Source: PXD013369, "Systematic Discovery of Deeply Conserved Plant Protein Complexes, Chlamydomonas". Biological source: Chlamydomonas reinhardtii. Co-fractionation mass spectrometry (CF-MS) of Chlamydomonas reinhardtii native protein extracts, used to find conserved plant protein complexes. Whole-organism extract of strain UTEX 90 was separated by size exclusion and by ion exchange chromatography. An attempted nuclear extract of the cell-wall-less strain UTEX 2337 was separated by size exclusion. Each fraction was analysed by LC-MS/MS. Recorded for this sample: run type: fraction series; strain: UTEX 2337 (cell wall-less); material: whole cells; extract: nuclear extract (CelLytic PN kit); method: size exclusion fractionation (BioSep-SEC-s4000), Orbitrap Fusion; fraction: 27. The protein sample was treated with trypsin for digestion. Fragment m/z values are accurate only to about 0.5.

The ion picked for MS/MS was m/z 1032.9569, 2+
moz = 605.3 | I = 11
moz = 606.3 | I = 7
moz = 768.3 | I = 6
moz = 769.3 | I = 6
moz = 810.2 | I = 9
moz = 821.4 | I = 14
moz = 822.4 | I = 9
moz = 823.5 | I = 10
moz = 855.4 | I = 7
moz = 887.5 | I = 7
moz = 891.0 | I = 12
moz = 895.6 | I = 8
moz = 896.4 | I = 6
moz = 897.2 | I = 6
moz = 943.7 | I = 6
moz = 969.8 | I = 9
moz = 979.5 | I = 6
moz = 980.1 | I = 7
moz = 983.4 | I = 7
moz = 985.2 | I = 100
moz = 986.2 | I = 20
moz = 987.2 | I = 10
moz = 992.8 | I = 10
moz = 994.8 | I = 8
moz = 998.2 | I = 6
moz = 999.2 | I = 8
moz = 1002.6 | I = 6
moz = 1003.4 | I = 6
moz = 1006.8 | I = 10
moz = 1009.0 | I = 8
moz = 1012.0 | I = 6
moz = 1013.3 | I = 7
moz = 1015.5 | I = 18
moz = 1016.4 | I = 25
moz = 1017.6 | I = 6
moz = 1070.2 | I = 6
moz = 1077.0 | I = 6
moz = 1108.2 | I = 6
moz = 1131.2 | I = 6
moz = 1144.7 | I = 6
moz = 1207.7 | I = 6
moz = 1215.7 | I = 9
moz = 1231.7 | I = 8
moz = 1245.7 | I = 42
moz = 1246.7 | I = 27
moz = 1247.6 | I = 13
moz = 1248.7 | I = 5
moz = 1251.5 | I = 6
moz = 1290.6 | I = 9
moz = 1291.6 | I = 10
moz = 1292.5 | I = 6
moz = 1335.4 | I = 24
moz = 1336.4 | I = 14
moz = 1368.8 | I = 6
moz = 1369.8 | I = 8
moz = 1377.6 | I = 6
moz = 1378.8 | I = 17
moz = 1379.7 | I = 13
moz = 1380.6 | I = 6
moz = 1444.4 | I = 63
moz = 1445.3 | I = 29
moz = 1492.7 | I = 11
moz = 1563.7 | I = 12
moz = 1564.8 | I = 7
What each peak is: {"605.3": "y7", "768.3": "y8", "855.4": "y9", "1290.6": "y13", "1377.6": "y14", "895.6": "y18²⁺"}
Suggested sequence: FQQVANSSC(cam)TSSYGGTASGR (very likely)
Modified residues: carbamidomethylation on C9; Molecular formula: C83H129N27O33S; Monoisotopic mass: 2063.8967 Da; Intensity explained: 6%; Backbone bonds with an ion: 6 of 19; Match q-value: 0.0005; Protein: AMP-dependent synthetase/ligase domain-containing protein (CHLRE_01g030900v5, A0A2K3E6U7); Organism: Chlamydomonas reinhardtii; Precursor neutral mass: 2063.899 Da; Stretches of unproven order: F1-Q2, Q3-N6, S8-S11, G14-R20